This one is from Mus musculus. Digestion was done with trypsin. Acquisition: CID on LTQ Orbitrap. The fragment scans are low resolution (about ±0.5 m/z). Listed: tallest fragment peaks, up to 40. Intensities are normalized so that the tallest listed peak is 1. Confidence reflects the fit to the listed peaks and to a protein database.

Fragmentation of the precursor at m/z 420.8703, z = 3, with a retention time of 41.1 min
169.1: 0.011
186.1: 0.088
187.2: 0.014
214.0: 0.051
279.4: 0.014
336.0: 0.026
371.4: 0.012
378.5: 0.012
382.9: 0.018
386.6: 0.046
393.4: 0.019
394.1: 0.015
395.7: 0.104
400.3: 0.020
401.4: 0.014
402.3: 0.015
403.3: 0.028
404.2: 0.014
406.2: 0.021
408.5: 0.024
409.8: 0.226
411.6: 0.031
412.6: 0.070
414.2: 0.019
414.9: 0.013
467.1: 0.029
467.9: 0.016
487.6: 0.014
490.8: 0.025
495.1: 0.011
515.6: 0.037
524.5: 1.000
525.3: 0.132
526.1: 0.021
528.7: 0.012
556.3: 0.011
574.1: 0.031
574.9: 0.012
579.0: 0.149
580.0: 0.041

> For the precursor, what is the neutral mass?
1259.589 Da, the result of (m/z minus 1.00728) times 3.

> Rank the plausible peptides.
#1 NVDFDLASSHR, probable

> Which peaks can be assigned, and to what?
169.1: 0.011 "none"
186.1: 0.088 "a2"
187.2: 0.014 "none"
214.0: 0.051 "b2"
279.4: 0.014 "none"
336.0: 0.026 "y6++"
371.4: 0.012 "none"
378.5: 0.012 "none"
382.9: 0.018 "none"
386.6: 0.046 "none"
393.4: 0.019 "none"
394.1: 0.015 "none"
395.7: 0.104 "none"
400.3: 0.020 "none"
401.4: 0.014 "none"
402.3: 0.015 "none"
403.3: 0.028 "none"
404.2: 0.014 "none"
406.2: 0.021 "none"
408.5: 0.024 "none"
409.8: 0.226 "none"
411.6: 0.031 "none"
412.6: 0.070 "none"
414.2: 0.019 "none"
414.9: 0.013 "none"
467.1: 0.029 "none"
467.9: 0.016 "none"
487.6: 0.014 "none"
490.8: 0.025 "none"
495.1: 0.011 "none"
515.6: 0.037 "none"
524.5: 1.000 "y9++"
525.3: 0.132 "none"
526.1: 0.021 "none"
528.7: 0.012 "none"
556.3: 0.011 "none"
574.1: 0.031 "none"
574.9: 0.012 "none"
579.0: 0.149 "none"
580.0: 0.041 "none"

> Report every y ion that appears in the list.
y6 and y9.